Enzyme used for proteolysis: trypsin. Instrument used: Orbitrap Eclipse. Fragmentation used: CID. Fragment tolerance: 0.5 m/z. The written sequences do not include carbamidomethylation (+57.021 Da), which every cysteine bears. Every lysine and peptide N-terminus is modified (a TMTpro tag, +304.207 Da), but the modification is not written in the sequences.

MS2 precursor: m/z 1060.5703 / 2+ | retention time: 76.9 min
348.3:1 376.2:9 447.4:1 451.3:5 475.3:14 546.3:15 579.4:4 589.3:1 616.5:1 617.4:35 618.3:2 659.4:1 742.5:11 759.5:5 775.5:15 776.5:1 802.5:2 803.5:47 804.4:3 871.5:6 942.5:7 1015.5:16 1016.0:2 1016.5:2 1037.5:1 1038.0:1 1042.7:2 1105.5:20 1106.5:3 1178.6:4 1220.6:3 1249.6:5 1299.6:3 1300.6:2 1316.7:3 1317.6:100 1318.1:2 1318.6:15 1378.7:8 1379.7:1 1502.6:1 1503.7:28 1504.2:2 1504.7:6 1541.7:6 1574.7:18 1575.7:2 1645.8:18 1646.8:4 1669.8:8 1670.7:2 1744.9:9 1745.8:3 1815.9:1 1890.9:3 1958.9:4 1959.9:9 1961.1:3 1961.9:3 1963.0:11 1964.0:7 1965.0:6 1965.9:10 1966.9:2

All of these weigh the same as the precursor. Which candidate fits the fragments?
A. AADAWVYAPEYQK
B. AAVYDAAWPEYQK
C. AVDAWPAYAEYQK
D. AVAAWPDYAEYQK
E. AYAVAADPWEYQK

Best fit: D
b and y ions with a match: 11 for A, 13 for B, 16 for C, 24 for D and 10 for E.

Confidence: 99%
Labelled peaks: 348.3 [a1], 376.2 [b1], 447.4 [a2], 451.3 [y1], 475.3 [b2], 546.3 [b3], 579.4 [y2], 617.4 [b4], 618.3 [b4 M+1], 742.5 [y3], 775.5 [a5], 803.5 [b5], 804.4 [b5 M+1], 871.5 [y4], 942.5 [y5], 1015.5 [b7], 1105.5 [y6], 1106.5 [y6 M+1], 1178.6 [b8], 1220.6 [y7], 1249.6 [b9], 1299.6 [y8-18], 1317.6 [y8], 1378.7 [b10], 1379.7 [b10 M+1], 1503.7 [y9], 1541.7 [b11], 1574.7 [y10], 1575.7 [y10 M+1], 1645.8 [y11], 1646.8 [y11 M+1], 1669.8 [b12], 1670.7 [b12 M+1], 1744.9 [y12], 1745.8 [y12 M+1]